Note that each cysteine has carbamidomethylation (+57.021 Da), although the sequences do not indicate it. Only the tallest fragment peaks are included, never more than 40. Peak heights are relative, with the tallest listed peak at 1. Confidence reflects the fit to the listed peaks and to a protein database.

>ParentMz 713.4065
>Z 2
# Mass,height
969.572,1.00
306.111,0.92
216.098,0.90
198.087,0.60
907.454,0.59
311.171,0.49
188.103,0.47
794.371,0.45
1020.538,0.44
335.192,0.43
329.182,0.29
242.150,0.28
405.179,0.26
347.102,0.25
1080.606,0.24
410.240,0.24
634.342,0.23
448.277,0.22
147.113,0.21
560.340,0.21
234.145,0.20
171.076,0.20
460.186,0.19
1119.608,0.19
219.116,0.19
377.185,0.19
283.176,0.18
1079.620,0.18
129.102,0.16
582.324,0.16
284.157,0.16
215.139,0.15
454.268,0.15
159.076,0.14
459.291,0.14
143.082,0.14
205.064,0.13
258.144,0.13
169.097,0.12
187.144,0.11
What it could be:
1) NTIQPALQTALQK (confident)
Mods: none
Formula: C62H108N18O20
Theoretical neutral mass: 1424.7987 Da
Measured neutral mass: 1424.798 Da
Residues the ladder does not order: N1-T2, P5-Q8, A10-Q12
Labelled peaks: 147.11 (y1+), 459.29 (y4+), 560.34 (y5+), 969.57 (y9+), 216.10 (b2+), 329.18 (b3+), 129.10 (y1-H2O+), 258.14 (y2-NH3+), 1079.62 (y10-H2O+), 1080.61 (y10-NH3+), 198.09 (b2-H2O+), 311.17 (b3-H2O+), 1020.54 (b10-H2O+), 188.10 (a2+), 169.10 (int. PA), 187.14 (int. TI-CO), 215.14 (int. TI), 242.15 (int. IQ), 410.24 (int. IQPA), 582.32 (int. PALQTA)

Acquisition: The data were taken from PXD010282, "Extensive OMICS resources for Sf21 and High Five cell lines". Species in the dataset: Spodoptera frugiperda and Trichoplusia ni. Experimental condition: strain: Sf21; material: cells; extract: tryptic peptides, high pH reversed-phase prefractionated; method: MaxQuant Andromeda peak list, HCD FTMS. Proteolytic enzyme: trypsin. Fragment peaks have been charge-reduced to 1+ wherever their charge could be determined.